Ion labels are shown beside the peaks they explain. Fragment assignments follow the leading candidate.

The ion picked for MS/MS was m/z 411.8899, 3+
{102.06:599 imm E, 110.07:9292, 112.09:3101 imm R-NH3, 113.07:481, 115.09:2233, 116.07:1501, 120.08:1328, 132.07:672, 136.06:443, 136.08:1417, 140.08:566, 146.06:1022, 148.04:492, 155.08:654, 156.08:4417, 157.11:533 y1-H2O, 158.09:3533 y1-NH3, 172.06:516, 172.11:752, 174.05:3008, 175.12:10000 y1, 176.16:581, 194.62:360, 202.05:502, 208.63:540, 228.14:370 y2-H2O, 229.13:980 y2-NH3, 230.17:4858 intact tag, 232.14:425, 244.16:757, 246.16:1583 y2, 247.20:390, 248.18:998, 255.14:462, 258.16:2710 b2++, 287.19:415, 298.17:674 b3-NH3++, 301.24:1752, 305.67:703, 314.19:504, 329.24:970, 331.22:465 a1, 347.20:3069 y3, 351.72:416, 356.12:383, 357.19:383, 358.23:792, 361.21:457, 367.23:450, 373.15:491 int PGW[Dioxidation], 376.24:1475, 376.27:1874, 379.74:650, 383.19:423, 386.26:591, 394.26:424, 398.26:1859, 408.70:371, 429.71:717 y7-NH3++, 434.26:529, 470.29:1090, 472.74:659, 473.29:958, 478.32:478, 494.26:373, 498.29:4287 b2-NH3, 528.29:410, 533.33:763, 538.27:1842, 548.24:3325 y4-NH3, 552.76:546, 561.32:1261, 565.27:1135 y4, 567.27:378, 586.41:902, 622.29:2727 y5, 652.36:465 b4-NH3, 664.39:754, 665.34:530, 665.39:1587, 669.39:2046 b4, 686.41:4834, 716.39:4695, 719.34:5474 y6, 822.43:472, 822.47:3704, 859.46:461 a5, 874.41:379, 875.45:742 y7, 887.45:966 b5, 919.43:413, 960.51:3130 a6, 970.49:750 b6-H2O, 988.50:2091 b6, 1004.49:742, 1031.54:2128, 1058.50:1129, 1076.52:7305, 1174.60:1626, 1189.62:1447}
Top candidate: [TMT6plex]-ERPGW[Dioxidation]TAR (prob. 90%)
Modifications: a TMT 6/10/11-plex tag on the N-terminus and dioxidation on W5; Elemental formula: C50[13C]4H85N16[15N]O16; Mass error: +1.1 ppm; Bonds covered: 7 of 7; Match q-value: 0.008; Protein: Uncharacterized protein (NEMVEDRAFT_v1g233305, A7SK16); Measured neutral mass: 1232.648 Da

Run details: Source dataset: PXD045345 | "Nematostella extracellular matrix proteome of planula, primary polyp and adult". The sample analysed here came from Nematostella vectensis. Sample conditions: material: decellularized mesoglea (extracellular matrix). Digestion: trypsin. Instrument: Q Exactive.